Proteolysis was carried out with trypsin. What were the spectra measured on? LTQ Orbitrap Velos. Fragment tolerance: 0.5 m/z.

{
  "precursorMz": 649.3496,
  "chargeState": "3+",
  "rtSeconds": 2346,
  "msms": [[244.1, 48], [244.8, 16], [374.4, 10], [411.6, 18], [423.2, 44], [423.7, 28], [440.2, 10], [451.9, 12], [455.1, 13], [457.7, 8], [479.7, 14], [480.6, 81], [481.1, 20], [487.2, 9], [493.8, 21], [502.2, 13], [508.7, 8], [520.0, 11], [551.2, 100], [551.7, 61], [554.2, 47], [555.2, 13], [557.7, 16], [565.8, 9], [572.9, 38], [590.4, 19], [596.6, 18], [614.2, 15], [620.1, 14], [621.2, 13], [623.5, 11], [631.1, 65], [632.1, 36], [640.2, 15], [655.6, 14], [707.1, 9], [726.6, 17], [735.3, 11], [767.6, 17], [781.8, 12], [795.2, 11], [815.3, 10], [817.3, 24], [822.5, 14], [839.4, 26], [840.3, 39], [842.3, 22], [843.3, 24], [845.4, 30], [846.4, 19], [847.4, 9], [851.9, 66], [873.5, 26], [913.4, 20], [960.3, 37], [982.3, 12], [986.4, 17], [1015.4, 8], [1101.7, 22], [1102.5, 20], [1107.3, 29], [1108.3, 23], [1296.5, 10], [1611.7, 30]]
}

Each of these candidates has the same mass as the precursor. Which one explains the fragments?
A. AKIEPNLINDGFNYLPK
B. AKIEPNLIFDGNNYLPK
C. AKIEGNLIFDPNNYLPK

C - AKIEGNLIFDPNNYLPK. Matches (b and y ions) = 11 for A, 9 for B and 19 for C.

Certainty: firm
Peak assignments:
mz,ion
244.1,y2
520.0,y4
845.4,y7
423.2,y7++
960.3,y8
480.6,y8++
1107.3,y9
554.2,y9++
817.3,y14++
839.4,b8
986.4,b9
493.8,b9++
1101.7,b10
551.2,b10++
795.2,b14++
851.9,b15++
502.2,y4-H2O
846.4,y7 13C
1108.3,y9 13C